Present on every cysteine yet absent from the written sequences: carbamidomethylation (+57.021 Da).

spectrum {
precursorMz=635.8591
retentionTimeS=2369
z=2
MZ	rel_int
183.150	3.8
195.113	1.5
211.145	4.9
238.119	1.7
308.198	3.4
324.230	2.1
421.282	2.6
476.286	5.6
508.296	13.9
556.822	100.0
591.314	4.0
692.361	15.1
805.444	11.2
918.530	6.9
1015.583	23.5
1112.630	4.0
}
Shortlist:
- ASPPLITN[+0.9840]VTTR 0.99
Chemical formula: C55H95N15O19 | Precursor mass error: +8.5 ppm | Matched intensity: 100% | Bond coverage: 7 of 11 | Measured neutral mass: 1269.704 Da
Assignments: y4 476.286, y5 591.314, y6 692.361, y7 805.444, y8 918.530, y9 1015.583, y9++ 508.296, y10 1112.630, y10++ 556.822, b3-H2O 238.119, PL-CO internal 183.150, PP internal 195.113, PL internal 211.145, PPL internal 308.198, PLI internal 324.230, PPLI internal 421.282

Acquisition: Sample organism: Homo sapiens. Fragmentation = HCD.